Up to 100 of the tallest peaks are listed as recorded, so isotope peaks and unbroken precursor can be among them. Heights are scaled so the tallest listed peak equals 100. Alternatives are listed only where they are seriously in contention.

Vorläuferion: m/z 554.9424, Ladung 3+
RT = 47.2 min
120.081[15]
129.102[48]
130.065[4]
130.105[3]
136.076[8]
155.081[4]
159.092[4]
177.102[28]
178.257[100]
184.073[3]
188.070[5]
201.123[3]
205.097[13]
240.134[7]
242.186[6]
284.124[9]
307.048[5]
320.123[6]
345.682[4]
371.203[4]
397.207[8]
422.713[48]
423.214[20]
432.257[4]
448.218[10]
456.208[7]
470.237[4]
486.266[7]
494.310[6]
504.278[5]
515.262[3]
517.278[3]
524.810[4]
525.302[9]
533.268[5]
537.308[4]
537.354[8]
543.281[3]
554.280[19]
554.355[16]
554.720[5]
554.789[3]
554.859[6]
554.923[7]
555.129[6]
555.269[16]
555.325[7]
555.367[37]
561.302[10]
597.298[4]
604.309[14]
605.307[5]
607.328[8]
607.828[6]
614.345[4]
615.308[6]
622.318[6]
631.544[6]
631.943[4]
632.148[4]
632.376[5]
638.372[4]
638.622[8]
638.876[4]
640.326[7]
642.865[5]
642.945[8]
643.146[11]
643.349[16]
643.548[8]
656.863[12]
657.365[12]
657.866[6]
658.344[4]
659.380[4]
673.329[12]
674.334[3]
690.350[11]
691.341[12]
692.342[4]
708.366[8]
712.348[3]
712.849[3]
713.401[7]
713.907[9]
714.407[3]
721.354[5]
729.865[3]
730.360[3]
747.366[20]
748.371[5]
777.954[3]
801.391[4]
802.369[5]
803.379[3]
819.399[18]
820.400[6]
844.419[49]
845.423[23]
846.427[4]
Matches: {"GFEKAASQPGELKDW": "confident, 99%"}
Chemical formula: C75H111N19O24
Monoisotopic mass: 1661.8049 Da
Error: +0.3 ppm
Share of listed intensity explained: 41%
Cleavages seen: 11 of 14
Protein's organism: Homo sapiens
Neutral mass: 1661.805 Da
Order not fixed by the main ion series: G1-F2, E3-A5
Fragment assignments:
| m/z | ion |
|---|---|
| 120.081 | immonium F |
| 159.092 | immonium W |
| 177.102 | a2 |
| 205.097 | b2 |
| 284.124 | int. PGE |
| 320.123 | y2 |
| 397.207 | int. PGEL |
| 422.713 | y7 2+ |
| 423.214 | y7 2+ isotope |
| 448.218 | y3 |
| 515.262 | b5-H2O |
| 525.302 | int. PGELK |
| 533.268 | b5 |
| 561.302 | y4 |
| 604.309 | b6 |
| 605.307 | b6 isotope |
| 640.326 | int. PGELKD |
| 673.329 | b7-H2O |
| 674.334 | b7-H2O isotope |
| 690.350 | y5 |
| 691.341 | b7 |
| 692.342 | b7 isotope |
| 721.354 | b14-NH3 2+ |
| 729.865 | b14 2+ |
| 730.360 | b14 2+ isotope |
| 747.366 | y6 |
| 748.371 | y6 isotope |
| 801.391 | b8-H2O |
| 802.369 | b8-NH3 |
| 819.399 | b8 |
| 820.400 | b8 isotope |
| 844.419 | y7 |
| 845.423 | y7 isotope |
| 846.427 | y7 2nd isotope |

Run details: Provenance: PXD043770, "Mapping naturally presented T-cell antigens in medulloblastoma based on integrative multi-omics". Biological source: Homo sapiens. Conditions of this sample: material: brain tumor tissue; clinical group: medulloblastoma; extract: HLA class II immunoprecipitation (Tü39 and L243). No protease digestion was performed before the peptides were measured. Note that the data were acquired on Orbitrap Fusion Lumos with HCD fragmentation.